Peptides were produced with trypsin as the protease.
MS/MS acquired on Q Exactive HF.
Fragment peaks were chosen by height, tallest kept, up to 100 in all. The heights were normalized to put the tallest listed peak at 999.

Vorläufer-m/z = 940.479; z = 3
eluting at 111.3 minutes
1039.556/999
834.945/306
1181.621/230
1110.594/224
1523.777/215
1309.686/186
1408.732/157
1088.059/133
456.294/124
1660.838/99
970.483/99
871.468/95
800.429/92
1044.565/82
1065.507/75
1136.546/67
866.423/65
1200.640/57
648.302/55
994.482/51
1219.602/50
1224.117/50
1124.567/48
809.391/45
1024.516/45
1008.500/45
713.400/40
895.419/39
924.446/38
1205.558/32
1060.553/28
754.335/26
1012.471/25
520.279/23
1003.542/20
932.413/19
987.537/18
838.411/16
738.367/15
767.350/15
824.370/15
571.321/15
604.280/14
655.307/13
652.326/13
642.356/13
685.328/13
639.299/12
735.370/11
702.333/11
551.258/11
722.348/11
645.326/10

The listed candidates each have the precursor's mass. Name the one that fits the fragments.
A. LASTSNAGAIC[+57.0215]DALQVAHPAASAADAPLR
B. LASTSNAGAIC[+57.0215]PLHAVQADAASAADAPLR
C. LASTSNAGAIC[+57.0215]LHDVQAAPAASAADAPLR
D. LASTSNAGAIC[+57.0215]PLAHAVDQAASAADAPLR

LASTSNAGAIC[+57.0215]LHDVQAAPAASAADAPLR, option C.

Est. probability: 99%
Annotation:
| m/z | ion |
|---|---|
| 456.29 | y4 |
| 520.28 | y11²⁺ |
| 571.32 | y5 |
| 642.36 | y6 |
| 645.33 | b7 |
| 685.33 | b8-NH3 |
| 702.33 | b8 |
| 713.40 | y7 |
| 800.43 | y8 |
| 871.47 | y9 |
| 1039.56 | y11 |
| 1088.06 | y22²⁺ |
| 1110.59 | y12 |
| 1181.62 | y13 |
| 1224.12 | y25²⁺ |
| 1309.69 | y14 |
| 1408.73 | y15 |
| 1523.78 | y16 |
| 1660.84 | y17 |